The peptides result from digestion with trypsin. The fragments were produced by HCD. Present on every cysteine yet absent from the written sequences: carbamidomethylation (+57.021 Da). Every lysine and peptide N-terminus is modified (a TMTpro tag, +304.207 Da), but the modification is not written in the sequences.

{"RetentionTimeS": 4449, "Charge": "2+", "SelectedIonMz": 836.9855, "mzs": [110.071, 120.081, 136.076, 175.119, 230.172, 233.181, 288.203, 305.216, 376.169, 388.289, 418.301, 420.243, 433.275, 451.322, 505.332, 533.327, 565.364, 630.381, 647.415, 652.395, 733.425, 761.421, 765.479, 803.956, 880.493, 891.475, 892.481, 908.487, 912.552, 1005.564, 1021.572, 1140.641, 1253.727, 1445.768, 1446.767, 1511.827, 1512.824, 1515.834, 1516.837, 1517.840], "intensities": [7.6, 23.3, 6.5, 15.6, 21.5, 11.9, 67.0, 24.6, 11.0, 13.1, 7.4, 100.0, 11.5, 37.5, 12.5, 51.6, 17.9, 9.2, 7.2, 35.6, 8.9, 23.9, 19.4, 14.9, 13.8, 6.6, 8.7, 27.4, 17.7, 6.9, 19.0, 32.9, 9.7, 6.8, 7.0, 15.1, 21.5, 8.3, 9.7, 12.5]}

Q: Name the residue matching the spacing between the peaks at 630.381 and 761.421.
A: The spacing of 131.040 matches methionine (M), whose residue mass is 131.040.

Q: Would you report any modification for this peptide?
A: No modifications to list.

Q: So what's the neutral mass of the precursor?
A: That works out to 1671.956 Da: (m/z − 1.00728) × 2.

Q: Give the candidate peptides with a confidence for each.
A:
- DLPMFLSNK - 0.99

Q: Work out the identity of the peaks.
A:
immonium F: 120.081
intact tag: 305.216
internal PMF: 376.169
b1: 420.243
y1: 451.322
a2: 505.332
b2: 533.327
y2: 565.364
b3: 630.381
y3: 652.395
a4: 733.425
b4: 761.421
y4: 765.479
a5: 880.493
b5: 908.487
y5: 912.552
b6: 1021.572
y7: 1140.641
y8: 1253.727

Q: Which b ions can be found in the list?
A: b1, b2, b3, b4, b5 and b6.